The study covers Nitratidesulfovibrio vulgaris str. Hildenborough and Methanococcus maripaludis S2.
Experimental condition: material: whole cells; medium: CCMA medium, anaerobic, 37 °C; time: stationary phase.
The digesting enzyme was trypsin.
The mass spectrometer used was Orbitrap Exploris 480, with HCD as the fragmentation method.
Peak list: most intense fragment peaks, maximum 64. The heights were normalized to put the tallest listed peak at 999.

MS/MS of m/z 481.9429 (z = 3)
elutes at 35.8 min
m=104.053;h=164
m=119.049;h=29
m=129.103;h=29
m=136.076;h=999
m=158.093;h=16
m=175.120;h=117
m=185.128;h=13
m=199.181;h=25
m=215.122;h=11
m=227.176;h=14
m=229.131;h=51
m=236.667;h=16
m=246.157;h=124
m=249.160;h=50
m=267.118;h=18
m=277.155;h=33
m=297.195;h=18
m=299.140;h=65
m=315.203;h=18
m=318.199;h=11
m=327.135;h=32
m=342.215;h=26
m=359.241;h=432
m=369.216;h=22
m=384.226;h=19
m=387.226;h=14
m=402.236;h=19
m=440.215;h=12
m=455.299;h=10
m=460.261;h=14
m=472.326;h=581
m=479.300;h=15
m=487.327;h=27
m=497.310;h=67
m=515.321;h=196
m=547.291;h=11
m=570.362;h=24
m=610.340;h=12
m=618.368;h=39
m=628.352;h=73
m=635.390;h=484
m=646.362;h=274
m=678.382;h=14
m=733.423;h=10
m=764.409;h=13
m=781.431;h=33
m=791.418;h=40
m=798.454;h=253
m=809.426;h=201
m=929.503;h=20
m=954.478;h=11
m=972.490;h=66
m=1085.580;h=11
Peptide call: KSVSLMYYLIAR
Posterior probability: 99%
Other possibilities: none found
Modified residues: none | Molecular formula: C67H110N16O17S | Theoretical neutral mass: 1442.7956 Da | Cleavages seen: 9 of 11 | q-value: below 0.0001 | Protein: Small ribosomal subunit protein uS2 (rps2, Q6LZG2) | Location: 163-174 | Species: Methanococcus maripaludis | Order not fixed by the main ion series: K1-V3
Fragment matches: 175.120: y1 | 246.157: y2 | 359.241: y3 | 472.326: y4 | 236.667: y4^2 | 635.390: y5 | 318.199: y5^2 | 798.454: y6 | 929.503: y7 | 315.203: b3 | 402.236: b4 | 515.321: b5 | 646.362: b6 | 809.426: b7 | 972.490: b8 | 1085.580: b9 | 158.093: y1-NH3 | 229.131: y2-NH3 | 342.215: y3-NH3 | 455.299: y4-NH3 | 618.368: y5-NH3 | 781.431: y6-NH3 | 297.195: b3-H2O | 384.226: b4-H2O | 497.310: b5-H2O | 249.160: b5-H2O^2 | 628.352: b6-H2O | 791.418: b7-H2O | 954.478: b8-H2O | 487.327: a5 | 185.128: internal IA | 199.181: internal LI-CO | 227.176: internal LI | 277.155: internal YL | 299.140: internal YY-CO | 327.135: internal YY | 387.226: internal SVSL | 104.053: imm M | 136.076: imm Y